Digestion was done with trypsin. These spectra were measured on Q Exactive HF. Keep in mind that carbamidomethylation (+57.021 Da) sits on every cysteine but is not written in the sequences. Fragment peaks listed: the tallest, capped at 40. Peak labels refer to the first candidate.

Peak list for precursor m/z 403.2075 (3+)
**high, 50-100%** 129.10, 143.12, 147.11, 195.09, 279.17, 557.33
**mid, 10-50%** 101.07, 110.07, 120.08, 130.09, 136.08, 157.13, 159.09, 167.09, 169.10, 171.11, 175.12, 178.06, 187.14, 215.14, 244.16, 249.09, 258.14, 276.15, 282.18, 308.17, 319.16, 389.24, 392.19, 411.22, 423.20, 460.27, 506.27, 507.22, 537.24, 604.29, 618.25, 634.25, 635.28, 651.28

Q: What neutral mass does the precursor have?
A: 1206.601 Da, where the mass equals 3 times (m/z − 1.00728).

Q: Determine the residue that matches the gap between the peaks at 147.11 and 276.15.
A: With a residue mass of 129.04, glutamate (E) matches the gap of 129.04.

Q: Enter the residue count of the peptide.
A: The peptide is 11 residues long.

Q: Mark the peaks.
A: y1+ = 147.11, y2+ = 276.15, y3+ = 389.24, y4+ = 460.27, y5+ = 557.33, y5++ = 279.17, b2+ = 195.09, b3+ = 308.17, b4+ = 423.20, b5+ = 537.24, b6+ = 651.28, y1-H2O+ = 129.10, y1-NH3+ = 130.09, y2-H2O+ = 258.14, b6-NH3+ = 634.25, a2+ = 167.09, internal PA = 169.10, internal PAL = 282.18, internal PALE = 411.22, imm(H) = 110.07

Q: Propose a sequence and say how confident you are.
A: GHLDNNPALEK (confident, 99%)

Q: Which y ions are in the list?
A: y1, y2, y3, y4 and y5.